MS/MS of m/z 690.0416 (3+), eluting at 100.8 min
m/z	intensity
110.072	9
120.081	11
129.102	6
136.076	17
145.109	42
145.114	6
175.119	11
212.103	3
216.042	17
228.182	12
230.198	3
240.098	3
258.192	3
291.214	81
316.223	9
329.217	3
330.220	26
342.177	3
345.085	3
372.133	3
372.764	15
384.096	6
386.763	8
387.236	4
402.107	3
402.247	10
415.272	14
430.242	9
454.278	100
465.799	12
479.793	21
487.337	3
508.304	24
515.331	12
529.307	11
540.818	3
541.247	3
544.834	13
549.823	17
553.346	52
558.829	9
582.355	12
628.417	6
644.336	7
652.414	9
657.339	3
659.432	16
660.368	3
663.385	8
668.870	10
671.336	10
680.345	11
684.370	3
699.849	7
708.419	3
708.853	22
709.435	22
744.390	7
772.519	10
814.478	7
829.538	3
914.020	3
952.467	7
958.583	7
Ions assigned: 291.214 y1, 454.278 y2, 553.346 y3, 652.414 y4, 709.435 y5, 952.467 y6, 258.192 b1, 387.236 b2, 659.432 b3, 330.220 b3 2+, 772.519 b4, 386.763 b4 2+, 829.538 b5, 415.272 b5 2+, 958.583 b6, 479.793 b6 2+, 508.304 b7 2+, 558.829 b8 2+, 680.345 b9 2+, 708.853 b10 2+, 549.823 b8-H2O 2+, 671.336 b9-H2O 2+, 699.849 b10-H2O 2+, 230.198 a1, 684.370 precursor-NH3 3+, 345.085 int TY[Phospho], 384.096 int GTY[Phospho]-H2O, 402.107 int GTY[Phospho], 402.247 int EK[iTRAQ4plex], 515.331 int EK[iTRAQ4plex]I, 136.076 imm. Y, 216.042 imm. Y(ph), 145.109 cleaved tag
Proposed peptides:
- [iTRAQ4plex]-IEK[iTRAQ4plex]IGEGTY[Phospho]GVVYK[iTRAQ4plex] [0.95]
Mods: an iTRAQ 4-plex tag on the N-terminus, an iTRAQ 4-plex tag on K3, phosphorylation on Y9 and an iTRAQ 4-plex tag on K14; Chemical formula: C84[13C]9H151N19[15N]3O28P; Monoisotopic mass: 2067.1019 Da; Precursor error: +0.5 ppm; Explained intensity: 73%; Bond coverage: 13 of 13; Taxon: Mus musculus; Residues the ladder does not order: none

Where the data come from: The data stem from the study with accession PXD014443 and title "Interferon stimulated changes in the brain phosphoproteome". The biological material was derived from Mus musculus. The sample: material: primary astrocytes; extract: singly phosphorylated peptides; fraction: 2. Protein cleavage by trypsin. Measured on Q Exactive.